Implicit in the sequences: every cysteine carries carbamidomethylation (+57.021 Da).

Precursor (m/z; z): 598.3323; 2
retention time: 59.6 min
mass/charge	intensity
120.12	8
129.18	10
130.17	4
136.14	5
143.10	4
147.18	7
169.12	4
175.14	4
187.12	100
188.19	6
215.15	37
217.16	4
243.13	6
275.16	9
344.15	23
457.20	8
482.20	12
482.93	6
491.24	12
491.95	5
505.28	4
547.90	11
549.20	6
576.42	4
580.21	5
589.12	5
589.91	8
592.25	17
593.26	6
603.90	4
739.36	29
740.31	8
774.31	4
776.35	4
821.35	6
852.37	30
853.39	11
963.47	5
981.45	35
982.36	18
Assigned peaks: y1 at 147.18 | y2 at 275.16 | y4 at 505.28 | y5 at 592.25 | y6 at 739.36 | y7 at 852.37 | y8 at 981.45 | y8^2 at 491.24 | y9^2 at 547.90 | b2 at 215.15 | b3 at 344.15 | b4 at 457.20 | y8-18 at 963.47 | y8-18^2 at 482.20 | b7-18 at 774.31 | a2 at 187.12 | y1-18 or y2-18^2 at 129.18 | immonium F at 120.12 | y5 isotope at 593.26 | y6 isotope at 740.31 | y7 isotope at 853.39 | y8 isotope at 982.36
Sequences that fit:
- TIELFSTEKK: near certain
Monoisotopic mass: 1194.6496 Da | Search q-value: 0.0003

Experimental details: Protease for the digest: trypsin. Dissociation method: HCD. MS2 resolution: low (0.5 m/z tolerance).